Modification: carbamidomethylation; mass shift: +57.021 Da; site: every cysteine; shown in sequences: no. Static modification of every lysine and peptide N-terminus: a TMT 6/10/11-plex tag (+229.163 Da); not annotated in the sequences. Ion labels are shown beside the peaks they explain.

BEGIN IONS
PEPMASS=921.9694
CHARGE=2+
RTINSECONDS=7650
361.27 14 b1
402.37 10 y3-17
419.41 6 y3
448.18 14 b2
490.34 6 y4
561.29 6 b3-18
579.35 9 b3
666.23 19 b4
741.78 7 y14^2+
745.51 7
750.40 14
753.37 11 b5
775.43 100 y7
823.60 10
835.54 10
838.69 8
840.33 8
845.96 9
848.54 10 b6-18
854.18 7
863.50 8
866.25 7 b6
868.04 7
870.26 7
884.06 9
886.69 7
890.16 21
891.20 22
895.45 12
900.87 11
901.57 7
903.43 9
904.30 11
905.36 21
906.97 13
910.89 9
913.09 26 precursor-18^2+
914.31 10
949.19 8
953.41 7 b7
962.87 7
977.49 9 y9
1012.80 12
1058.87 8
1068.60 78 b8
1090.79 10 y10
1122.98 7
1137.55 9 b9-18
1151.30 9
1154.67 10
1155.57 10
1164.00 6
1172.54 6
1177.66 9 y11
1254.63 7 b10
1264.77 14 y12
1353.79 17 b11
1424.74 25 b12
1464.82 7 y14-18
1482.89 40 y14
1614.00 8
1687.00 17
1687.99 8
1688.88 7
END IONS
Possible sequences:
#1 MSMSSLSDSVVAPFR (0.99)
Modified residues: only the fixed ones
Elemental formula: C76[13C]4H132N19[15N]O25S2
Matched intensity: 56%
Bonds covered: 11 of 14
Protein: Ubiquitin-activating enzyme E1 1 (PAPYR_214, A0ABQ8UWM5)
Protein's organism: Paratrimastix pyriformis
Order taken from the database: S9-V10, P13-R15

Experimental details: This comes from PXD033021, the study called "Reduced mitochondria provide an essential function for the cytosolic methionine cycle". The sample is from Paratrimastix pyriformis. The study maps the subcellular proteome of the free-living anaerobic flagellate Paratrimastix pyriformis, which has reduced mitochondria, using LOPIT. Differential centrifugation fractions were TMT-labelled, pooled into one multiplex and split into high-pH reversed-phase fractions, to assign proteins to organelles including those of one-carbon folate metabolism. Sample details: material: cells; tmt channels: differential centrifugation subcellular fractions (LOPIT). Digestion was done with trypsin. Mass spectrometer: Orbitrap Fusion. Fragmentation method: CID. Fragment masses are of low resolution, good to about 0.5 m/z.